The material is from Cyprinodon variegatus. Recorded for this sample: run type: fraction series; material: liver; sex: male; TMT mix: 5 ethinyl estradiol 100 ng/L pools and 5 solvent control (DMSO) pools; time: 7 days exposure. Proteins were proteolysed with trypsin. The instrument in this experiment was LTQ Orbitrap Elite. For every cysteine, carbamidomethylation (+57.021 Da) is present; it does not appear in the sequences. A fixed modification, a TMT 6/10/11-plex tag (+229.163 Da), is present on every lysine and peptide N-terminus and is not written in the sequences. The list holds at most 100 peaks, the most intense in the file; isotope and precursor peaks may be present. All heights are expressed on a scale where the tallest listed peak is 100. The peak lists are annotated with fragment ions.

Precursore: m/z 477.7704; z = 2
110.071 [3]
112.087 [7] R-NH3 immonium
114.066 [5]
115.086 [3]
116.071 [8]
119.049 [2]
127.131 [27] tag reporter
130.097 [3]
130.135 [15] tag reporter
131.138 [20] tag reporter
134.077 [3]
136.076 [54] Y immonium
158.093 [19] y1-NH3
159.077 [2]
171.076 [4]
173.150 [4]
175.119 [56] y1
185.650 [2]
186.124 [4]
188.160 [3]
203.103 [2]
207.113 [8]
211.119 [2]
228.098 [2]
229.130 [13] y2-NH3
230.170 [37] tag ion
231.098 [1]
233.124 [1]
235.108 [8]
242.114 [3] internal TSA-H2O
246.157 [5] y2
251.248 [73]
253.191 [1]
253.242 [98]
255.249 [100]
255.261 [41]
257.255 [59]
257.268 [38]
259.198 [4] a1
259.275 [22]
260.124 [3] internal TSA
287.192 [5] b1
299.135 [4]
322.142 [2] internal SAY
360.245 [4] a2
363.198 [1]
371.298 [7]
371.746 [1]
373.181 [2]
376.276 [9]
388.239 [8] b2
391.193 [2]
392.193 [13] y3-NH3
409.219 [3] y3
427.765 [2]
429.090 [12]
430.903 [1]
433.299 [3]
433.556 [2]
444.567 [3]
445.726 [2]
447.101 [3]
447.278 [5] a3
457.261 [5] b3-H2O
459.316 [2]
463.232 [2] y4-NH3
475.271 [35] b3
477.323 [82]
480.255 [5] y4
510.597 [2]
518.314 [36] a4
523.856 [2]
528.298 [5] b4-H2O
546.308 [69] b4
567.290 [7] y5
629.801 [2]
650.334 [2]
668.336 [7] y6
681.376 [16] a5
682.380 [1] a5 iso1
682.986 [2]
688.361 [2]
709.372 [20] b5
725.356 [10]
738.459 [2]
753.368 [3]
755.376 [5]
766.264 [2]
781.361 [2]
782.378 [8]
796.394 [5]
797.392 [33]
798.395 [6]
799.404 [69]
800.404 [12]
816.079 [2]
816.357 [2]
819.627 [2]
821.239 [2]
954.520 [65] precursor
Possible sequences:
#1 GTSAYAR (fairly confident, 90%)
Monoisotopic mass: 953.5133 Da
Matched intensity: 41%
Bond coverage: 6 of 6
Observed mass: 953.526 Da
Residues whose order the peaks leave open: none